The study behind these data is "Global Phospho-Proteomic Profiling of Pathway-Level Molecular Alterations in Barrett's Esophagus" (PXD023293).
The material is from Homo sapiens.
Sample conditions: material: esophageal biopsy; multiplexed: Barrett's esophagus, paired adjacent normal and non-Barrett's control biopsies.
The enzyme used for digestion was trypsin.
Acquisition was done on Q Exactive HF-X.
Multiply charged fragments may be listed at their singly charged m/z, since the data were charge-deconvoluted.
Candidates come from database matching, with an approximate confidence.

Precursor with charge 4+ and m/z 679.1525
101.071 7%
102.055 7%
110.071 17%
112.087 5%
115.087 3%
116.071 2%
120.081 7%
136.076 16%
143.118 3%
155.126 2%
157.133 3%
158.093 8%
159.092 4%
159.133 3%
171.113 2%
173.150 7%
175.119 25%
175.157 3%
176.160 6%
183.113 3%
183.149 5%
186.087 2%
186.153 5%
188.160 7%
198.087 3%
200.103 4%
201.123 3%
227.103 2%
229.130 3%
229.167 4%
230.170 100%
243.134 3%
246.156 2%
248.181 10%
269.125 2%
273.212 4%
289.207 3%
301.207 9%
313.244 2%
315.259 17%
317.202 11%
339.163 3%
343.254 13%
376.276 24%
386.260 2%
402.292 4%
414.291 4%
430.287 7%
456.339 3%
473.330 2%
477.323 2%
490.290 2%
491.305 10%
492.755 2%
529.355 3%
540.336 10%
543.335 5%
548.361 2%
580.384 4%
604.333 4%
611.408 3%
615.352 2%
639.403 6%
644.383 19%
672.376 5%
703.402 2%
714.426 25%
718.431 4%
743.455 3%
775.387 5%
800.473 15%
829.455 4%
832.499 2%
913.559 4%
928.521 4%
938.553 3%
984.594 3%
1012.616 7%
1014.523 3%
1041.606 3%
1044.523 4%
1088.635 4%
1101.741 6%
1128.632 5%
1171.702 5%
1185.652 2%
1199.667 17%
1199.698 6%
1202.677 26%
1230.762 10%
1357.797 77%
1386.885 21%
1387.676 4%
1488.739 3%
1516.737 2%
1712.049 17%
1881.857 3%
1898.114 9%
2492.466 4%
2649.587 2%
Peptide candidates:
1) (+229.16)-IM(+15.99)NVIGEPIDERGPIK(+229.16)TK(+229.16) | 90%
Modified residues: a TMT 6/10/11-plex tag on the N-terminus, oxidation on M2, a TMT 6/10/11-plex tag on K16 and a TMT 6/10/11-plex tag on K18
Error: -0.3 ppm
Intensity explained: 31%
From protein: ATP synthase F(1) complex subunit beta, mitochondrial (ATP5F1B, P06576)
Position in protein: 144-161
Protein's organism: Homo sapiens
Observed mass: 2712.581 Da
Residues the ladder does not order: G6-E7, P8-D10, E11-R12, G13-K16
Peak assignments:
Imm-E: 102.06
Imm-R-17: 112.09
tag ion: 230.17
a1: 315.26
b1: 343.25
y1: 376.28
y2: 477.32
b2: 490.29
b3-64: 540.34
b3: 604.33
b4-64: 639.40
b4: 703.40
b7-64: 938.55
y6: 1101.74
y8: 1386.89
y11: 1712.05
y13: 1898.11